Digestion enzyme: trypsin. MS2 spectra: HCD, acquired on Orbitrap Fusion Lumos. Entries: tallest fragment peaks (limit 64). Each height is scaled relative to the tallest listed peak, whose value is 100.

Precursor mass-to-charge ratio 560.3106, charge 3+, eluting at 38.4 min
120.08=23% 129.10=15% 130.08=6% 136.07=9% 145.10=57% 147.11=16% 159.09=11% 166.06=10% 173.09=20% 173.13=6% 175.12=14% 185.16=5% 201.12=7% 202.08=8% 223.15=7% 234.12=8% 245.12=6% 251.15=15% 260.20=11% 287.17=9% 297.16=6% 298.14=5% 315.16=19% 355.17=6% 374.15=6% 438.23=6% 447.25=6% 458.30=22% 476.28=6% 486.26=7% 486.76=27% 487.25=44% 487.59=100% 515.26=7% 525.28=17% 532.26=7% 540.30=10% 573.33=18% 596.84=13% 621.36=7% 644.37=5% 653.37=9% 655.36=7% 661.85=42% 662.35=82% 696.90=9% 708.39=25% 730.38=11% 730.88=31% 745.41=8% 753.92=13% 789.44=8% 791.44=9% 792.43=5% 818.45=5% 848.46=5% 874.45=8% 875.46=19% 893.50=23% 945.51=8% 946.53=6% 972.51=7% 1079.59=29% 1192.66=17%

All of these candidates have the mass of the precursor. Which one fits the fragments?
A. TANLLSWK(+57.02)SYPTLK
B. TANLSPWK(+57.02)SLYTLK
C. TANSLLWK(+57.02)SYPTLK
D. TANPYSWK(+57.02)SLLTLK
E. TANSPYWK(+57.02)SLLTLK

C - TANSLLWK(+57.02)SYPTLK. Matched b and y ion counts: 12 for A, 9 for B, 16 for C, 6 for D and 7 for E.

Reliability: highly likely
What each peak is:
147.11: y1
260.20: y2
458.30: y4
621.36: y5
708.39: y6
893.50: y7
1079.59: y8
540.30: y8(2+)
1192.66: y9
596.84: y9(2+)
653.37: y10(2+)
696.90: y11(2+)
753.92: y12(2+)
789.44: y13(2+)
173.09: b2
487.25: b5
129.10: y1-H2O
130.08: y1-NH3
644.37: y10-H2O(2+)
745.41: y12-NH3(2+)
145.10: a2
297.16: int NSL-H2O
315.16: int NSL
136.07: imm. Y
159.09: imm. W